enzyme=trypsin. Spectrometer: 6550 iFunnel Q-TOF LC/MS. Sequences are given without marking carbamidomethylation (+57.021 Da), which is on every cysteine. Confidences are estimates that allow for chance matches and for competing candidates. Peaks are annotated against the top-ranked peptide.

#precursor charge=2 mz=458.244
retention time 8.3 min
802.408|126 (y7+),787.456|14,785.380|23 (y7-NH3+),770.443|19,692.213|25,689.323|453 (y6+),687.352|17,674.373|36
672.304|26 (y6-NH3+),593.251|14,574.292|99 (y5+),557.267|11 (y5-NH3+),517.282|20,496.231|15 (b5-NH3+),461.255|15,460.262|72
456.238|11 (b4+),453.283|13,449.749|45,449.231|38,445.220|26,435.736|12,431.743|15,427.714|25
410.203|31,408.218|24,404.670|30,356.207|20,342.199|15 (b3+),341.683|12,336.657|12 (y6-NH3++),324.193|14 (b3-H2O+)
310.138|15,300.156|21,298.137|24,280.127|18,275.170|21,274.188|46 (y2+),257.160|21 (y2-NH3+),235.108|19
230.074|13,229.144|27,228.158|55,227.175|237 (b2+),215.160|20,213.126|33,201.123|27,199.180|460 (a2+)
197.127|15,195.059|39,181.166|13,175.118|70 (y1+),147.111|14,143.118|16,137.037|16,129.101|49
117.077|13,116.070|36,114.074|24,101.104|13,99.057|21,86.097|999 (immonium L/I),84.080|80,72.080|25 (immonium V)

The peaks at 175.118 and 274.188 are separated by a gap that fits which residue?
Peak-to-peak difference 99.070; matches valine (V), residue mass 99.068.

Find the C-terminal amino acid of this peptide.
Arginine (R).

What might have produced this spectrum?
ILDNGEVR (confidence 0.99)

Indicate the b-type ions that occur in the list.
b2, b3 and b4.

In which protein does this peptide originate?
Co-chaperonin GroES (groES, A0ABR6V8Q7), residues 48 to 55.

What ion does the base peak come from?
The ion observed at m/z 86.097 is immonium L/I. It represents the immonium ion of leucine or isoleucine.